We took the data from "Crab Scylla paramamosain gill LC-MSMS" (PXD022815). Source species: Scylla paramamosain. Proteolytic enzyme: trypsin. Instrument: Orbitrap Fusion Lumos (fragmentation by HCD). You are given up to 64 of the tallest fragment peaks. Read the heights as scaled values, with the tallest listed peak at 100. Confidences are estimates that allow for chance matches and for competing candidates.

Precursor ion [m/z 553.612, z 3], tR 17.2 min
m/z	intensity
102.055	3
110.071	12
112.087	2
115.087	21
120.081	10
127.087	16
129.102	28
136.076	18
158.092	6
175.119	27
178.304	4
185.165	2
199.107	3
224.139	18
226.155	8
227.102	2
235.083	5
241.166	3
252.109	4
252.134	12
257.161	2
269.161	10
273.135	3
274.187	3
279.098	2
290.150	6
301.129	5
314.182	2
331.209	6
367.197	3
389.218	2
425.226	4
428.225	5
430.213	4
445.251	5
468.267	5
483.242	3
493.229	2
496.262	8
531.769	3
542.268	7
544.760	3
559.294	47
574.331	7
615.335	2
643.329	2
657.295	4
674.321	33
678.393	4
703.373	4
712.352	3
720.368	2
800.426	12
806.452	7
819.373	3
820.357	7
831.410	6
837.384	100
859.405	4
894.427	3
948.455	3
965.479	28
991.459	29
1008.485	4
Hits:
* RGPNAFSEPETQAVR: secure, 99%
Modifications: none | Calculated monoisotopic mass: 1657.8172 Da | Share of listed intensity explained: 18% | Source protein: Peptidase M14 domain-containing protein (O3P69_009880, A0AAW0SN24) | Order taken from the database: R1-N4, S7-E8, T11-A13
Peaks accounted for: 175.119 y1 | 274.187 y2 | 574.331 y5 | 703.373 y6 | 800.426 y7 | 425.226 b4 | 496.262 b5 | 643.329 b6 | 859.405 b8 | 158.092 y1-NH3 | 257.161 y2-NH3 | 712.352 b7-H2O | 468.267 a5 | 615.335 a6 | 831.410 a8 | 102.055 immonium E | 112.087 immonium R-NH3 | 120.081 immonium F